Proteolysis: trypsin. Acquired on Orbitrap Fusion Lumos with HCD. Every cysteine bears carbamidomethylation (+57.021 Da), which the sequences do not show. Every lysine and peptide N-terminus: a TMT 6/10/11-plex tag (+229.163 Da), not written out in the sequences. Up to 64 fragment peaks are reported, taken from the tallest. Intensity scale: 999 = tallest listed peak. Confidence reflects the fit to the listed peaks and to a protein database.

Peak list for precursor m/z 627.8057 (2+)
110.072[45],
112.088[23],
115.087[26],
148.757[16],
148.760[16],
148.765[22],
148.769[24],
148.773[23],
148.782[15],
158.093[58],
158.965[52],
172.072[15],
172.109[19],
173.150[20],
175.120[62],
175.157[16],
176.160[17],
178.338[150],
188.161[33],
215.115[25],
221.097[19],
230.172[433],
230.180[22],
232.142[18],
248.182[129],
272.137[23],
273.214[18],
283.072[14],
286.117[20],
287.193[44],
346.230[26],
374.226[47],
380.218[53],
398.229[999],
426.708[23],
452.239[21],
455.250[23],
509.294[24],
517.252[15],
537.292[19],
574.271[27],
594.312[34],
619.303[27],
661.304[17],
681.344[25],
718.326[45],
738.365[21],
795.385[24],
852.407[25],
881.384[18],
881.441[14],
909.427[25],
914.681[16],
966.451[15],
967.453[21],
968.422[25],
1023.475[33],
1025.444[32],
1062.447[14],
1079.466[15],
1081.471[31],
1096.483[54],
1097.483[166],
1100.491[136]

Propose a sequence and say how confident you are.
GSYGSGGGGGGGR
Est. probability: 99%
Could also be: none in contention

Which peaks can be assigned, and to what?
cleaved tag	230.172
y1	175.120
y1-NH3	158.093
b2	374.226
y10	718.326
b1	287.193
b4	594.312
b11	1023.475
y8	574.271
a2	346.230
y2-NH3	215.115
b8	852.407
b5	681.344
b9	909.427
y12	968.422
a3	509.294
b7	795.385
y3-NH3	272.137
Imm-R-NH3	112.088
b6	738.365
b3	537.292
y2	232.142
y11	881.384
y9	661.304
y7	517.252
int. GGG	172.072
b10	966.451
a9	881.441

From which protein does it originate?
Keratin, type II cytoskeletal 1 (KRT1, P04264, Homo sapiens), residues 537 to 549.

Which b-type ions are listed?
b1, b2, b3, b4, b5, b6, b7, b8, b9, b10 and b11.